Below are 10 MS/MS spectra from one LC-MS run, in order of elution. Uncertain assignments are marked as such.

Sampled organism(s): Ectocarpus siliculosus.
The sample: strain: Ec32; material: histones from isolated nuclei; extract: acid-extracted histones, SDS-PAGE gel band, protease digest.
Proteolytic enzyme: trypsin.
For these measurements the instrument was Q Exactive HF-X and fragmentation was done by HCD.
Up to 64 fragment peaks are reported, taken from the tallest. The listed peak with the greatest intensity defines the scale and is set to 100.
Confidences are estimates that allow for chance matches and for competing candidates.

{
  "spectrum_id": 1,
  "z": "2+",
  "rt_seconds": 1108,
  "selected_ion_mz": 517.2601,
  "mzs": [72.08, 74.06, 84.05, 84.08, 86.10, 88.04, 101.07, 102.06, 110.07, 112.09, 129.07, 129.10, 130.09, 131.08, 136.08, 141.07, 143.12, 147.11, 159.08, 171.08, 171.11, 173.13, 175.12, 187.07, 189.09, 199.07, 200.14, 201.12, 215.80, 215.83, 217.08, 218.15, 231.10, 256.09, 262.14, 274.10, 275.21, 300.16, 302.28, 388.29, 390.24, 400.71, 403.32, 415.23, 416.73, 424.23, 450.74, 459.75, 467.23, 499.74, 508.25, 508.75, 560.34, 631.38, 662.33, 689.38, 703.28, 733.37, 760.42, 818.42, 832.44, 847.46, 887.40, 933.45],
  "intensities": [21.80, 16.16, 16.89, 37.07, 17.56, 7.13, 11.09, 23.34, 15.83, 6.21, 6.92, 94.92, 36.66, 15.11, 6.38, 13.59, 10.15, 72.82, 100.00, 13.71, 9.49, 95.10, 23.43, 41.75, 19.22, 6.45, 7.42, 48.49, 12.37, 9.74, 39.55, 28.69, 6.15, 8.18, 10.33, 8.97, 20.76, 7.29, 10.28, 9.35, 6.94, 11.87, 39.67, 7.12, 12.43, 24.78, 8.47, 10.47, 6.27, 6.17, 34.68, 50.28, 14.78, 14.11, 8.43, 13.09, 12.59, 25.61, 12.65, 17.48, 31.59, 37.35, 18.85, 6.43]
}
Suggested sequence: DASENEIKK
Estimated confidence: good
Mass error: -3.0 ppm | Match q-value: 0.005 | Taxon: Ectocarpus siliculosus
Assignments: 147.11 -> y(1); 275.21 -> y(2); 388.29 -> y(3); 631.38 -> y(5); 760.42 -> y(6); 847.46 -> y(7); 424.23 -> y(7)^2+; 459.75 -> y(8)^2+; 187.07 -> b(2); 274.10 -> b(3); 129.10 -> y(1)-H2O; 130.09 -> y(1)-NH3; 415.23 -> y(7)-H2O^2+; 450.74 -> y(8)-H2O^2+; 256.09 -> b(3)-H2O; 88.04 -> a(1); 159.08 -> a(2); 508.25 -> parent-H2O^2+; 508.75 -> parent-NH3^2+; 84.05 -> imm. E-H2O; 84.08 -> imm. K-NH3; 86.10 -> imm. L/I; 102.06 -> imm. E

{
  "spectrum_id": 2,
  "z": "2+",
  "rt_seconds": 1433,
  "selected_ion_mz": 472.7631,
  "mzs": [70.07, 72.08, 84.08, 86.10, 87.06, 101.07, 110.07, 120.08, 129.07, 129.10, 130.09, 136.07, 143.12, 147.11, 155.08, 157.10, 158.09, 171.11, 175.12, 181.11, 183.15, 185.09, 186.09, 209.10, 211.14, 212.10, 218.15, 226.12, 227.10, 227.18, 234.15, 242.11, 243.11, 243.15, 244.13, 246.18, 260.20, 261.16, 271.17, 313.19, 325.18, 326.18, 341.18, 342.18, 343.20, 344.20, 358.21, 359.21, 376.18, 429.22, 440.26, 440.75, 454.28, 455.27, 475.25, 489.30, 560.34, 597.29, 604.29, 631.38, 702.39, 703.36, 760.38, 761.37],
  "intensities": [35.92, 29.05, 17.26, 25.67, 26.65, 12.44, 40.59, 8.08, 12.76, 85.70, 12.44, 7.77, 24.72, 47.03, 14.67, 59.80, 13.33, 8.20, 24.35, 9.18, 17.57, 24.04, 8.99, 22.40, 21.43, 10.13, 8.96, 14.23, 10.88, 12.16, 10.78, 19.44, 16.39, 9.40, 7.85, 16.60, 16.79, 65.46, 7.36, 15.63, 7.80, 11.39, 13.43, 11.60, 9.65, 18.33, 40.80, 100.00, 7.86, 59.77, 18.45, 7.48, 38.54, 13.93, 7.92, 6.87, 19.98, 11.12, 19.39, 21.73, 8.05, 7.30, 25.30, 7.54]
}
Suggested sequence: GANAAAAGTLK
Estimated confidence: good
Mass error: +3.1 ppm | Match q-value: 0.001 | Taxon: Ectocarpus siliculosus
Assignments: 147.11 -> y(1); 260.20 -> y(2); 489.30 -> y(5); 560.34 -> y(6); 631.38 -> y(7); 129.07 -> b(2); 243.11 -> b(3); 129.10 -> y(1)-H2O; 130.09 -> y(1)-NH3; 343.20 -> y(8)-NH3^2+; 101.07 -> a(2); 84.08 -> imm. K-NH3; 86.10 -> imm. L/I; 87.06 -> imm. N
Further peaks fit a co-eluting peptide: SPGVEVDNK/2 at m/z 472.74, with 185.09 -> b(2); 242.11 -> b(3); 261.16 -> y(2); 341.18 -> b(4); 604.29 -> y(5); 760.38 -> y(7)

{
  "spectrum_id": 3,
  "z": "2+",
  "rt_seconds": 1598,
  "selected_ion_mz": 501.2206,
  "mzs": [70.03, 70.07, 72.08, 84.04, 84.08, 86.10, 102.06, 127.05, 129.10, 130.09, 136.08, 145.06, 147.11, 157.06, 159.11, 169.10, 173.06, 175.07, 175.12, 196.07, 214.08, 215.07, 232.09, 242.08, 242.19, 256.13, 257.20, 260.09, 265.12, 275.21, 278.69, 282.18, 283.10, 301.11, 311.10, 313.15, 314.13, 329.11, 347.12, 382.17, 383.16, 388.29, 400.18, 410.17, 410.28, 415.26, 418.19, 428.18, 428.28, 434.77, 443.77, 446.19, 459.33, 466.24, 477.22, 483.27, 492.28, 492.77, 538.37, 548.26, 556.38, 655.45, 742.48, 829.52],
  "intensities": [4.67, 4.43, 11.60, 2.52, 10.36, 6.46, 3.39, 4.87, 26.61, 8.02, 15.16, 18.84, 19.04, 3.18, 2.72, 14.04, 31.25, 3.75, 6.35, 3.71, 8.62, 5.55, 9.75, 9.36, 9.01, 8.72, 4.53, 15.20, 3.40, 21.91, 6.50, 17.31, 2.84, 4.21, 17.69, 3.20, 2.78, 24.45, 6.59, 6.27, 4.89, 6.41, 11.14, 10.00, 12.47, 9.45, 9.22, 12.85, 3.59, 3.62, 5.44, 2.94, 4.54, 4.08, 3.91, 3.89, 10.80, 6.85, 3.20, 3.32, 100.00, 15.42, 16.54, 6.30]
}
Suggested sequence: unknown

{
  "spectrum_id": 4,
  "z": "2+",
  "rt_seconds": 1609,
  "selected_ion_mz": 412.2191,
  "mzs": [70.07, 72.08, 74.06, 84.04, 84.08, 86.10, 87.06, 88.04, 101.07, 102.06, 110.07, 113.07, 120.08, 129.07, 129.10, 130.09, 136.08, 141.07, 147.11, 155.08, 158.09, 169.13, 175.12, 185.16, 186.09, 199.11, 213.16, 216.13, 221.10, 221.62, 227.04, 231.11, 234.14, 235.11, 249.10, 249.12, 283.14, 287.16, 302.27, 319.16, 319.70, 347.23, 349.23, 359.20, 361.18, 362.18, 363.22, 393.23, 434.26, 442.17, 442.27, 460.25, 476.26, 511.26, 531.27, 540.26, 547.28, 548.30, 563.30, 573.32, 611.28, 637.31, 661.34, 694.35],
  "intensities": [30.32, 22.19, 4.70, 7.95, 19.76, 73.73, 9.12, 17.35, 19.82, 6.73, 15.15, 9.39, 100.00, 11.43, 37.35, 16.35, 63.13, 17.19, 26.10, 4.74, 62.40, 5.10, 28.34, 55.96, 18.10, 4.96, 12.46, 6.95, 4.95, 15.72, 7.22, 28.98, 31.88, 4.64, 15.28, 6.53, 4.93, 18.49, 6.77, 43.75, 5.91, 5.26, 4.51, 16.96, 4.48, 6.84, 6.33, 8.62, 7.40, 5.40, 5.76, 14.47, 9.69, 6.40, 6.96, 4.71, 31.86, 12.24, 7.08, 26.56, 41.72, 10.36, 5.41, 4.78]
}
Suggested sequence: no confident match

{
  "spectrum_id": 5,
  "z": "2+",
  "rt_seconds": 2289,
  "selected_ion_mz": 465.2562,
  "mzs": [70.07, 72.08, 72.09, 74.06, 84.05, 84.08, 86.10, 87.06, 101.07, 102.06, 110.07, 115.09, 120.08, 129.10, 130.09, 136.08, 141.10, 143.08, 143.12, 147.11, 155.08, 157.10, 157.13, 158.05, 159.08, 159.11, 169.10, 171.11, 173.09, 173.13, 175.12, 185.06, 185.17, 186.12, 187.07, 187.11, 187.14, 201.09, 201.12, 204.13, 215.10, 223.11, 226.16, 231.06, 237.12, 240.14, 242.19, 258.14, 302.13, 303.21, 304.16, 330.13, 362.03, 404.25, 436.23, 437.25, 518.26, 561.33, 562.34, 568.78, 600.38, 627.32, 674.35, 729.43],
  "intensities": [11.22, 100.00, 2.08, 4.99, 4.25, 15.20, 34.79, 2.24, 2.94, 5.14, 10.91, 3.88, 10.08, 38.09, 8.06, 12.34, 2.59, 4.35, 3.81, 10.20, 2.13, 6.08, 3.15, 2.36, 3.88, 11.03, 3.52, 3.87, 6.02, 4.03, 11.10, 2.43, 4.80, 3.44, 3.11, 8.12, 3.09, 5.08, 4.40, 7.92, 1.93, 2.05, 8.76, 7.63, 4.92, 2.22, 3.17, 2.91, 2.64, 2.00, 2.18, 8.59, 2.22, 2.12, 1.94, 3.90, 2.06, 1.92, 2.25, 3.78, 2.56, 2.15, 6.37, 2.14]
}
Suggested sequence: unassigned

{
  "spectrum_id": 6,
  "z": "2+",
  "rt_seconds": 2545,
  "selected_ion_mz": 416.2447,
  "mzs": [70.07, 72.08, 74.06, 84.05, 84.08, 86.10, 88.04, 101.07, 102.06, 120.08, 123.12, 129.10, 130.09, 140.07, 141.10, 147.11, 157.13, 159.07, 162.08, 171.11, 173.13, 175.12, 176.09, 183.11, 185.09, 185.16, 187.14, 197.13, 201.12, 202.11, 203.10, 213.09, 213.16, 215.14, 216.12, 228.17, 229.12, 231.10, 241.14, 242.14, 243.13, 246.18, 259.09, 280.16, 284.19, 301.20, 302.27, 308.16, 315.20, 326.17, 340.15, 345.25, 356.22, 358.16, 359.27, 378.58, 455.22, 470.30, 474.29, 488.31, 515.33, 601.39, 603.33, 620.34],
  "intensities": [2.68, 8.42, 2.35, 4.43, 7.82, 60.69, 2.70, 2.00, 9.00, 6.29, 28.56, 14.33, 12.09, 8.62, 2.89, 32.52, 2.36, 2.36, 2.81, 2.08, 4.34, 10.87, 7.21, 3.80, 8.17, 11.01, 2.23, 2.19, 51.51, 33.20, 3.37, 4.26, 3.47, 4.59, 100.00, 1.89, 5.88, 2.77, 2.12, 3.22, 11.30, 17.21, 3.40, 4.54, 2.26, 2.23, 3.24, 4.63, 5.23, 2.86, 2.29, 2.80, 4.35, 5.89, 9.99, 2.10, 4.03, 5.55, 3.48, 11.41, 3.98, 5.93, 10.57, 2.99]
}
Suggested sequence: ETLELVK
Estimated confidence: good
Mass error: -0.1 ppm | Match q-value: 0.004 | Taxon: Ectocarpus siliculosus
Assignments: 147.11 -> y(1); 246.18 -> y(2); 359.27 -> y(3); 488.31 -> y(4); 601.39 -> y(5); 301.20 -> y(5)^2+; 231.10 -> b(2); 129.10 -> y(1)-H2O; 130.09 -> y(1)-NH3; 228.17 -> y(2)-H2O; 470.30 -> y(4)-H2O; 213.09 -> b(2)-H2O; 326.17 -> b(3)-H2O; 455.22 -> b(4)-H2O; 102.06 -> a(1); 203.10 -> a(2); 356.22 -> internal-LEL; 72.08 -> imm. V; 74.06 -> imm. T; 84.05 -> imm. E-H2O; 84.08 -> imm. K-NH3; 86.10 -> imm. L/I

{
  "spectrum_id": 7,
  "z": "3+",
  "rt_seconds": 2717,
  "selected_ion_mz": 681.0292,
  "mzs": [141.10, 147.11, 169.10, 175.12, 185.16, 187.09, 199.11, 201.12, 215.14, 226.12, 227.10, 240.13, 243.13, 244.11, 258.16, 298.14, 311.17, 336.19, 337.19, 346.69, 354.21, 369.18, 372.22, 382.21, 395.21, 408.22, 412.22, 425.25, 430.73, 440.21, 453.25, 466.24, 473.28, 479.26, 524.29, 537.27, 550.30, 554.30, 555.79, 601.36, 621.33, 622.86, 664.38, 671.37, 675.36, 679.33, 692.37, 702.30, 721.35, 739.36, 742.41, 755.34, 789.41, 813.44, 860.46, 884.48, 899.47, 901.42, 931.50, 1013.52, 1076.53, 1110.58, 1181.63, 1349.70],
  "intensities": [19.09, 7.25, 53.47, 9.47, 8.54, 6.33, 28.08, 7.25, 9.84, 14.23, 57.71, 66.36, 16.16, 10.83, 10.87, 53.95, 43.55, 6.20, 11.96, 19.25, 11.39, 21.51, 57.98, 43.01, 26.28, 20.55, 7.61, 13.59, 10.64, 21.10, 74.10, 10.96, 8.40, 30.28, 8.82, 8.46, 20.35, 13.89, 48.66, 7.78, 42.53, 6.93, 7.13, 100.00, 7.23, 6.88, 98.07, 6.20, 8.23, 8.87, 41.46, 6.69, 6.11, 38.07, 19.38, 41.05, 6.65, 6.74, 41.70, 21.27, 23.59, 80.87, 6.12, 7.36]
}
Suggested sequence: PAAAAAPAAPAAPEAAAPTTPQK
Estimated confidence: good
Mass error: +0.9 ppm
Assignments: 147.11 -> y(1); 372.22 -> y(3); 473.28 -> y(4); 671.37 -> y(6); 336.19 -> y(6)^2+; 742.41 -> y(7); 813.44 -> y(8); 884.48 -> y(9); 1013.52 -> y(10); 1110.58 -> y(11); 555.79 -> y(11)^2+; 1349.70 -> y(14); 675.36 -> y(14)^2+; 169.10 -> b(2); 240.13 -> b(3); 311.17 -> b(4); 382.21 -> b(5); 453.25 -> b(6); 550.30 -> b(7); 621.33 -> b(8); 692.37 -> b(9); 860.46 -> b(11); 931.50 -> b(12); 354.21 -> y(3)-H2O; 141.10 -> a(2); 425.25 -> a(6); 199.11 -> internal-PT; 226.12 -> internal-PQ; 227.10 -> internal-PE; 298.14 -> internal-APE; 337.19 -> internal-PAAP; 369.18 -> internal-AAPE; 408.22 -> internal-PAAPA; 440.21 -> internal-PEAAA; 479.26 -> internal-PAAPAA

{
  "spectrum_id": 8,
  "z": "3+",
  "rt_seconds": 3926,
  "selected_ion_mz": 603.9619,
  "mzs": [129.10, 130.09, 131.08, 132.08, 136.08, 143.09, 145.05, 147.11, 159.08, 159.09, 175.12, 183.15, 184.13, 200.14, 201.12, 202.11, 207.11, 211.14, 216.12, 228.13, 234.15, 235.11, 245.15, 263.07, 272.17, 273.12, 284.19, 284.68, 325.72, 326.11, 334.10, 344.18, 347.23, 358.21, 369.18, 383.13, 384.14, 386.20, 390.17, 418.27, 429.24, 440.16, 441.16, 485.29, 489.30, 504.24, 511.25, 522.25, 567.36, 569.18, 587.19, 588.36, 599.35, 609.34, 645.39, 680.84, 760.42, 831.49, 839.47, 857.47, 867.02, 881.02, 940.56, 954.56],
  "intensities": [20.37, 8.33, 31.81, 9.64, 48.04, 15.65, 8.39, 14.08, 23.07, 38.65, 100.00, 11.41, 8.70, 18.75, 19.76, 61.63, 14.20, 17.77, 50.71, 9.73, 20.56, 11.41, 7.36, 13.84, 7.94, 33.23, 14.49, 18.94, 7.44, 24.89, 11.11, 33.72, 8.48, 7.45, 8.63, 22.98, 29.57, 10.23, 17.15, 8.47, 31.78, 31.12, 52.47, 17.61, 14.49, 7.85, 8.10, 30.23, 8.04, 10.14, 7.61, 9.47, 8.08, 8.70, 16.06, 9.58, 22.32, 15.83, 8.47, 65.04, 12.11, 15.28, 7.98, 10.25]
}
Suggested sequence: unknown

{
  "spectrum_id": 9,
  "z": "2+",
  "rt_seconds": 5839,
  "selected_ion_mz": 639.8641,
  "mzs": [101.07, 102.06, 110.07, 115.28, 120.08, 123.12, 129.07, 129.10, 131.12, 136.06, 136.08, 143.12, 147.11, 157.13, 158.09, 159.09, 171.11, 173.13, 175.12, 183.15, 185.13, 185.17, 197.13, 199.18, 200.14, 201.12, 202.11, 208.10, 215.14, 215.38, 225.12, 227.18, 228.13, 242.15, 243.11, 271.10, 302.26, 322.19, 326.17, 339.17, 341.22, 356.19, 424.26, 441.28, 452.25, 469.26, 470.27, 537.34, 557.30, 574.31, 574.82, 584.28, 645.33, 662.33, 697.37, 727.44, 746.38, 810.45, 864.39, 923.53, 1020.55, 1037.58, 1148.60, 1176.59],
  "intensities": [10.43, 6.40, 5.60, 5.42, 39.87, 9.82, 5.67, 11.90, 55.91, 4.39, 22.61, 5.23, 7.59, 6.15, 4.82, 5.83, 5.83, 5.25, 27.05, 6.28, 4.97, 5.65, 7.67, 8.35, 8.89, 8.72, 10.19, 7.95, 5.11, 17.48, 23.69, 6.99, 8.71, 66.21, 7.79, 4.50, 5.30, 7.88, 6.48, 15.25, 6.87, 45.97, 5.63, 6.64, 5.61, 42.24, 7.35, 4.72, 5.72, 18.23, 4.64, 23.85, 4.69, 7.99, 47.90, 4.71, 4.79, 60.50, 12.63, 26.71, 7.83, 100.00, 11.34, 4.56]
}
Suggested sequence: LQNLLLDFFR
Estimated confidence: firm
Mass error: +0.3 ppm | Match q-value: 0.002 | Taxon: Ectocarpus siliculosus
Assignments: 175.12 -> y(1); 322.19 -> y(2); 469.26 -> y(3); 584.28 -> y(4); 697.37 -> y(5); 810.45 -> y(6); 923.53 -> y(7); 1037.58 -> y(8); 242.15 -> b(2); 356.19 -> b(3); 158.09 -> y(1)-NH3; 1020.55 -> y(8)-NH3; 225.12 -> b(2)-NH3; 339.17 -> b(3)-NH3; 452.25 -> b(4)-NH3; 199.18 -> internal-LL-CO; 200.14 -> internal-NL-CO; 227.18 -> internal-LL; 228.13 -> internal-NL; 243.11 -> internal-QN; 341.22 -> internal-NLL; 101.07 -> imm. Q; 120.08 -> imm. F

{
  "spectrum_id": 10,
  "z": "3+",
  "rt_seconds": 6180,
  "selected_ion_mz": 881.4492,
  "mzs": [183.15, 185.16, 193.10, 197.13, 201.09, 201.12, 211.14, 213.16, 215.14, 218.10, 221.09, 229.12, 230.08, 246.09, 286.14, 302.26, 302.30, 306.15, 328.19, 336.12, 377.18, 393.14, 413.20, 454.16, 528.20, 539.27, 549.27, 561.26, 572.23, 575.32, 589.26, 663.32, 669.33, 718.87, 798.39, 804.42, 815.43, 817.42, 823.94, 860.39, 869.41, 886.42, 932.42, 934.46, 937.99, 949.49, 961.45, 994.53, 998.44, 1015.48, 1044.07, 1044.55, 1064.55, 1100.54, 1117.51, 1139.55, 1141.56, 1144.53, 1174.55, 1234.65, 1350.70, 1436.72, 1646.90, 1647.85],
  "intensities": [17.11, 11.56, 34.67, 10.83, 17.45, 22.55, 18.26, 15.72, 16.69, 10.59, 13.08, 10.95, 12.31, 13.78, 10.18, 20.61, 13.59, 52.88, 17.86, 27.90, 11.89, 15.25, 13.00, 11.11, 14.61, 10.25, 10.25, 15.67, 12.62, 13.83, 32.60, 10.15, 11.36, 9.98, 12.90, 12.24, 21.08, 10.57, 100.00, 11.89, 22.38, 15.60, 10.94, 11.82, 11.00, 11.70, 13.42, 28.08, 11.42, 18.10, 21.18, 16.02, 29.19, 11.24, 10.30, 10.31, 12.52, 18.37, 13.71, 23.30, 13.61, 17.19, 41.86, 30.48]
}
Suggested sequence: GYDGYVLDIPLSDGIEEFVSGIKR
Estimated confidence: good
Mass error: -0.7 ppm | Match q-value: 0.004 | Taxon: Ectocarpus siliculosus
Assignments: 1064.55 -> y(9); 1234.65 -> y(11); 1436.72 -> y(13); 718.87 -> y(13)^2+; 1646.90 -> y(15); 823.94 -> y(15)^2+; 937.99 -> y(17)^2+; 994.53 -> y(18)^2+; 1044.07 -> y(19)^2+; 221.09 -> b(2); 336.12 -> b(3); 393.14 -> b(4); 815.43 -> y(15)-NH3^2+; 193.10 -> a(2); 328.19 -> internal-VLD; 413.20 -> internal-PLSD